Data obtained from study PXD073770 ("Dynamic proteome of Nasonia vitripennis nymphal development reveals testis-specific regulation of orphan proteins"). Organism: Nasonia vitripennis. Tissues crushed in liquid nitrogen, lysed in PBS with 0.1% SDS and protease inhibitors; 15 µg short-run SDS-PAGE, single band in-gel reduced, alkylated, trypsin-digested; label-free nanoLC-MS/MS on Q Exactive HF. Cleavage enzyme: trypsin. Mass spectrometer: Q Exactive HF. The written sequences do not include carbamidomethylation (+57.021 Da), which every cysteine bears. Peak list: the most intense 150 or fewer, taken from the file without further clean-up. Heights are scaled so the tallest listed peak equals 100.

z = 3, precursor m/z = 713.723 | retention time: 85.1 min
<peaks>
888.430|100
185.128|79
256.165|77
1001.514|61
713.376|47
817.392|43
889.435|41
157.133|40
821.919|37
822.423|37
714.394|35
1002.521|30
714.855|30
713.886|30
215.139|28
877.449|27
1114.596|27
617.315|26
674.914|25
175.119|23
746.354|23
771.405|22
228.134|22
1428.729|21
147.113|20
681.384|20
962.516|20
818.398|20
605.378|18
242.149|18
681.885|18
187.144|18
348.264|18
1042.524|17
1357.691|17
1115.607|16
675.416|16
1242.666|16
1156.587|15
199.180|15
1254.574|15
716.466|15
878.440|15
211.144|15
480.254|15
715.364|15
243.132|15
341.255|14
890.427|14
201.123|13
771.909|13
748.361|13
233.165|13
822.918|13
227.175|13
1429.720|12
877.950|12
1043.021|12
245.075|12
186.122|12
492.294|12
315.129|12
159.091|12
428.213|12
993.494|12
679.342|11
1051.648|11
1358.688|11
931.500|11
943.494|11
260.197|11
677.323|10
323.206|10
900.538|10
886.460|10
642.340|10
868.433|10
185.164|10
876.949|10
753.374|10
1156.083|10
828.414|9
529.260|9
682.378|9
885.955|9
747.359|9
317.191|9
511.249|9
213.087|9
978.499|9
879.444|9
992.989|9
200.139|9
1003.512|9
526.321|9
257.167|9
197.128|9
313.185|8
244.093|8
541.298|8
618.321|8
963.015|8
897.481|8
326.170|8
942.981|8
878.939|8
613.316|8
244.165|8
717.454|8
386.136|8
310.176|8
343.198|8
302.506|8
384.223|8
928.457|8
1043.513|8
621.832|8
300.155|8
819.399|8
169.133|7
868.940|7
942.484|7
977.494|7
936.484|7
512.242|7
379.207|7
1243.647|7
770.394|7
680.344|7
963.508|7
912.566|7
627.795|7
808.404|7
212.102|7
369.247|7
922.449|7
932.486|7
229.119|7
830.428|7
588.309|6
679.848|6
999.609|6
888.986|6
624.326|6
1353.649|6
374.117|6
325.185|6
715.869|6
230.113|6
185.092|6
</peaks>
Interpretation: IAALQTLADQLIAAEHYAAR (confidence 99%)
Molecular formula: C95H155N27O29
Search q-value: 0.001
Observed mass: 2138.147 Da
Order not shown by the fragments: I1-A2
Assigned peaks: y8 (888.430); b2 (185.128); b3 (256.165); y9 (1001.514); y7 (817.392); y8 iso1 (889.435); a2 (157.133); y15^2 (821.919); y15^2 iso1 (822.423); y9 iso1 (1002.521); internal TL (215.139); y16-NH3^2 (877.449); y10 (1114.596); y5 (617.315); y1 (175.119); y6 (746.354); y14^2 (771.405); y13 (1428.729); y7 iso1 (818.398); internal LQ (242.149); internal TL-CO (187.144); y12 (1357.691); y10 iso1 (1115.607); y11 (1242.666); internal LI-CO (199.180); y4 (480.254); a4 (341.255); y14^2 iso1 (771.909); y15^2 iso2 (822.918); internal LI (227.175); y13 iso1 (1429.720); y16-NH3^2 iso1 (877.950); internal ADQ (315.129); internal LADQ (428.213); y12^2 (679.342); y12 iso1 (1358.688); y16^2 iso1 (886.460); y16-H2O^2 (876.949); y16^2 (885.955); y6 iso1 (747.359); y3 (317.191); b3 iso1 (257.167); internal TL-H2O (197.128); internal ALQ (313.185); internal DQ (244.093); y5 iso1 (618.321); y11-NH3^2 (613.316); internal LQT (343.198); internal AALQ (384.223); y11^2 (621.832); internal LAD (300.155); y7 iso2 (819.399); y12^2 iso2 (680.344); internal QT-H2O (212.102); b4 (369.247); y12^2 iso1 (679.848); internal LQT-H2O (325.185); internal QT (230.113)